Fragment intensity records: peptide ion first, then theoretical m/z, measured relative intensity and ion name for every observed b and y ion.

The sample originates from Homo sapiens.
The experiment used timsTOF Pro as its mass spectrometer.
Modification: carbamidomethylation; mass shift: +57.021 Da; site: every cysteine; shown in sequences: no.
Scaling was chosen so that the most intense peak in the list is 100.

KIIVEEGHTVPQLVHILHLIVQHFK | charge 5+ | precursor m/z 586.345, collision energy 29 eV
> 442.771  100 [y7++]
> 511.301  75 [y8++]
> 692.914  68 [y11++]
> 329.687  65 [y5++]
> 666.370  65 [b12++]
> 431.240  62 [y3]
> 1134.678  57 [y9]
> 624.385  56 [y10++]
> 798.990  54 [y13++]
> 658.367  52 [y5]
> 771.451  46 [y6]
> 1022.589  43 [b18++]
> 772.446  35 [b14++]
> 1007.552  20 [b9]
> 559.299  15 [y4]
> 884.535  7 [y7]

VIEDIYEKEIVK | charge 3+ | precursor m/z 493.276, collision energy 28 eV
> 488.308  100 [y4]
> 359.265  99 [y3]
> 568.814  94 [y9++]
> 633.335  92 [y10++]
> 511.300  88 [y8++]
> 246.181  81 [y2]
> 689.877  72 [y11++]
> 908.509  71 [y7]
> 454.758  64 [y7++]
> 745.445  63 [y6]
> 342.202  49 [b3]
> 616.403  47 [y5]
> 1136.620  44 [y9]

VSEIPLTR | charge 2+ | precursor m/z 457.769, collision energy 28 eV
> 815.462  100 [y7]
> 486.303  92 [y4]
> 599.388  76 [y5]
> 728.430  67 [y6]
> 316.150  34 [b3]
> 389.251  23 [y3]
> 276.167  9 [y2]

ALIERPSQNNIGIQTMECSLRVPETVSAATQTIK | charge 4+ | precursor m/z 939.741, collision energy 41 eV
> 948.486  100 [b17++]
> 562.296  98 [b10++]
> 647.349  78 [b12++]
> 1175.591  78 [y21++]
> 895.500  75 [b8]
> 618.838  74 [b11++]
> 1061.038  73 [y19++]
> 930.996  67 [y17++]
> 583.356  62 [b5]
> 505.275  61 [b9++]
> 1256.144  60 [b22++]
> 1148.616  57 [y11]
> 850.981  56 [y16++]
> 918.525  53 [y9]
> 1419.715  50 [b25++]
> 1111.561  48 [y20++]
> 703.891  46 [b13++]
> 995.517  46 [y18++]
> 818.444  44 [b15++]
> 1245.668  42 [y12]
> 767.441  42 [b7]
> 1293.691  39 [b12]
> 819.457  37 [y8]
> 661.388  33 [y6]
> 1123.585  33 [b10]
> 732.425  30 [y7]
> 1236.670  30 [b11]
> 590.351  17 [y5]

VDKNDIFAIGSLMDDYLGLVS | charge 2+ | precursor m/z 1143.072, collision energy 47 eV
> 685.352  100 [b6]
> 1073.563  95 [b10]
> 903.457  90 [b8]
> 832.420  72 [b7]
> 1016.541  70 [b9]
> 1269.603  65 [y12]
> 572.267  53 [b5]
> 1125.550  35 [y10]
> 1382.687  34 [y13]
> 457.241  33 [b4]